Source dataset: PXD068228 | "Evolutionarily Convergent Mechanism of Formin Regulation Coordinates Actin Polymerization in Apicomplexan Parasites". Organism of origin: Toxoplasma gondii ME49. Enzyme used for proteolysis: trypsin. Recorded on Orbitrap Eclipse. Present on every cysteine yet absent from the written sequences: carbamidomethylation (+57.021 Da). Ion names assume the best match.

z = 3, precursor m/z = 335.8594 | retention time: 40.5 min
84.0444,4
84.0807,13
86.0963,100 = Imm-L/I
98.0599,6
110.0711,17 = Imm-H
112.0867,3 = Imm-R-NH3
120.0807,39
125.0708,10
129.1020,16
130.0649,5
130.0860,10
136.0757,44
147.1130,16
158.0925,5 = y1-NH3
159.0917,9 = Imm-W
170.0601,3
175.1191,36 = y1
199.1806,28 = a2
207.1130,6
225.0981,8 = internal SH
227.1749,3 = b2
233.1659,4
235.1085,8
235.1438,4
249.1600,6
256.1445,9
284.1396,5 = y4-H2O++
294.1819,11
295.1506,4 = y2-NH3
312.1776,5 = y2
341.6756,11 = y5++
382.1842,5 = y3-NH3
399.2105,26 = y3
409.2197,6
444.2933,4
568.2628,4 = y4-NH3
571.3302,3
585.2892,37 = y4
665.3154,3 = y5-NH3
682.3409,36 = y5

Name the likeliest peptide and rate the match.
LLPPWSHR
Certainty: 0.99

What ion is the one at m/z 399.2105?
Peak m/z 399.2105 -> y3: the last 3 residues (SHR), charge 1+.

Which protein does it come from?
Bacterial alpha-2-macroglobulin MG10 domain-containing protein (TGME49_215910, A0A125YHY7), residues 734 to 741.